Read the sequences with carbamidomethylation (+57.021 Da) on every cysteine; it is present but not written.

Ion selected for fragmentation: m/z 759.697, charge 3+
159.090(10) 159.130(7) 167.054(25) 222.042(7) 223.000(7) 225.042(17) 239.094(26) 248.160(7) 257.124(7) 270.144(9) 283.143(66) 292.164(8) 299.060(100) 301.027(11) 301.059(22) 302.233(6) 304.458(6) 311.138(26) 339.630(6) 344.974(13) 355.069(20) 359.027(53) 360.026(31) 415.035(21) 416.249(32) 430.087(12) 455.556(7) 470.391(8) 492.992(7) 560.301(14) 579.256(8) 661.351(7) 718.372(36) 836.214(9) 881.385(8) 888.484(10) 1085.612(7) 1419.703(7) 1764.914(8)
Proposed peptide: YFAANYKWESEGIGTGSPATK
Reliability: 90%
Also possible: -
Modifications: none | Formula: C104H149N25O33 | Bonds covered: 7 of 20 | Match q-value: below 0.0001 | Organism: Nitrospira moscoviensis | Measured neutral mass: 2276.069 Da | Order taken from the database: Y1-F2, A3-E11, G12-I13, G16-S17, P18-A19, T20-K21
Marked peaks: 159.09 is imm W; 248.16 is y2; 257.12 is AAN internal; 270.14 is PAT internal; 283.14 is a2; 311.14 is b2; 416.25 is y4; 560.30 is y6; 661.35 is y7; 718.37 is y8; 888.48 is y10

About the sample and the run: Sampled organism(s): Nitrospira moscoviensis. Sample conditions: run type: fraction series; strain: M-1; genome: NZ_CP011801.1; material: cells; medium: NOB mineral salts medium with nitrite; setting: membrane bioreactor, steady state; extract: soluble protein fraction, high pH reversed-phase fractionated; fraction: high pH fraction 8. The digest was prepared with trypsin. Measured on Q Exactive.